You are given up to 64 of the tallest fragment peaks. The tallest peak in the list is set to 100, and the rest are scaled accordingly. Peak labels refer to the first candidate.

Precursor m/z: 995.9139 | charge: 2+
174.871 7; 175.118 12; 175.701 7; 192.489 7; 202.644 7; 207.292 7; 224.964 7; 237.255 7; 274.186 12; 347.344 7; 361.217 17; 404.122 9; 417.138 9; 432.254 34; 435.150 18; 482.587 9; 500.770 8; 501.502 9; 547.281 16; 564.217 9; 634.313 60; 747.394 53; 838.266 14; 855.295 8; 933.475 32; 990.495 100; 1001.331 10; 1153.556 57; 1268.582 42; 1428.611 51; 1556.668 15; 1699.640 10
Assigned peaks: [(175.118, "y1+ +R"), (274.186, "y2+ +V"), (361.217, "y3+ +S"), (432.254, "y4+ +A"), (547.281, "y5+ +D"), (634.313, "y6+ +S"), (747.394, "y7+ +L"), (933.475, "y8+ +W"), (990.495, "y9+ +G"), (1153.556, "y10+ +Y"), (1268.582, "y11+ +D"), (1428.611, "y12+ +C[Carbamidomethyl]"), (1556.668, "y13+ +Q"), (435.150, "b4+"), (838.266, "b7+ +QC[Carbamidomethyl]D"), (1001.331, "b8+ +Y"), (417.138, "b4-H2O+"), (404.122, "internal DQC[Carbamidomethyl]")]
Candidates, best first:
1. N[Deamidated]GFDQC[Carbamidomethyl]DYGWLSDASVR - 95%
Backbone bonds with an ion: 13 of 16; Source protein: Versican core protein (VCAN, P13611); Residues: 289-305; Precursor neutral mass: 1989.813 Da; Residues whose order the peaks leave open: N1-D4

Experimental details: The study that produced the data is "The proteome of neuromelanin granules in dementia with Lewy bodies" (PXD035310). Material from Homo sapiens was analysed. Protein digestion was performed with trypsin. The mass spectrometer used was Orbitrap Fusion Lumos, with HCD as the fragmentation method.